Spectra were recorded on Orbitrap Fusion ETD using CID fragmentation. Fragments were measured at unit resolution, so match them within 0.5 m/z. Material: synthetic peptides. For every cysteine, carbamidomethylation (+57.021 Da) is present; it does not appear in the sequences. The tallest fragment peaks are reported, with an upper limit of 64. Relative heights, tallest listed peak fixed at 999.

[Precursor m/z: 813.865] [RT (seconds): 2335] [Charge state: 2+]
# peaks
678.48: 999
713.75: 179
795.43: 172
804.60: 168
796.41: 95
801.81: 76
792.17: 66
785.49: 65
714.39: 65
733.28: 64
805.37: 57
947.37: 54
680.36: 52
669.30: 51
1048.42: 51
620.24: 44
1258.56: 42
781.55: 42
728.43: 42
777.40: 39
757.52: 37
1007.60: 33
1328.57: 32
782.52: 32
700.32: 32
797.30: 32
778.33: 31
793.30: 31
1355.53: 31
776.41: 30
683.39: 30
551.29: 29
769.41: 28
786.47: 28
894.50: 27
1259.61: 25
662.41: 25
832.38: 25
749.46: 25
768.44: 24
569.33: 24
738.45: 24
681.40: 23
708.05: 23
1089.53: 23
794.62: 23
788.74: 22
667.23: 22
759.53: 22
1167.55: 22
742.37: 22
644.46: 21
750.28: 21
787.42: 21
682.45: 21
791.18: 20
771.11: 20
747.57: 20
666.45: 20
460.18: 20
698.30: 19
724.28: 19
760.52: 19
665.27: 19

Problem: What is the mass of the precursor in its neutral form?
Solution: The neutral mass is 1625.715 Da, from (m/z − 1.00728) × 2.

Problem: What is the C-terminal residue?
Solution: That is glycine (G).

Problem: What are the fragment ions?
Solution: {"y4": 460.18, "y5": 620.24, "y6": 733.28, "y7": 832.38, "y8": 947.37, "y9": 1048.42, "y11": 1258.56, "y12": 1355.53, "y12^2+": 678.48, "y13^2+": 713.75, "b7": 680.36, "b8": 795.43, "b9": 894.50, "b10": 1007.60, "b11": 1167.55, "b7-H2O": 662.41, "b8-H2O": 777.40, "a6": 551.29, "precursor-H2O^2+": 804.60, "b7 iso1": 681.40, "b8 iso1": 796.41, "y11 iso1": 1259.61}

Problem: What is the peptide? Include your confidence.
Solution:
1. AEAPPLTDVLCSHCG	99%